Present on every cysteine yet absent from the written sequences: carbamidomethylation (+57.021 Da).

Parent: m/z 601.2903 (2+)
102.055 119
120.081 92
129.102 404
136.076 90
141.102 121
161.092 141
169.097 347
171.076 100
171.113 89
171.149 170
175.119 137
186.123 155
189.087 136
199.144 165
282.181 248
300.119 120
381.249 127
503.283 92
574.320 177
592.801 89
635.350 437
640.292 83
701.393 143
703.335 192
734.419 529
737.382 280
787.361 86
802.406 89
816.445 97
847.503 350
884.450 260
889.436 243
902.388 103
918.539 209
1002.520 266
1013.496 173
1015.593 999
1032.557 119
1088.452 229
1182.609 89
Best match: TSEFYAAEGVK (confidence 99%)
Calculated mass: 1200.5663 Da; Mass error: -0.2 ppm; Order not shown by the fragments: T1-S2, A7-K11
Fragment assignments: imm(E) = 102.055, imm(F) = 120.081, y1-H2O = 129.102, imm(Y) = 136.076, a2 = 161.092, b2-H2O = 171.076, b2 = 189.087, b3-H2O = 300.119, y5 = 503.283, y6 = 574.320, y7 = 737.382, y8 = 884.450, y9 = 1013.496

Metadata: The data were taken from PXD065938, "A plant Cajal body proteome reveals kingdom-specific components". The material is from Nicotiana benthamiana. The sample: material: leaf nuclear fractions and isolated Cajal bodies; extract: fluorescence-activated sorted nuclei and particles, crosslink reversed; method: label-free, Orbitrap Exploris 480, top20 HCD; pooled peak list. Protease for the digest: trypsin. The software merged each recognised isotope cluster into one peak at charge 1.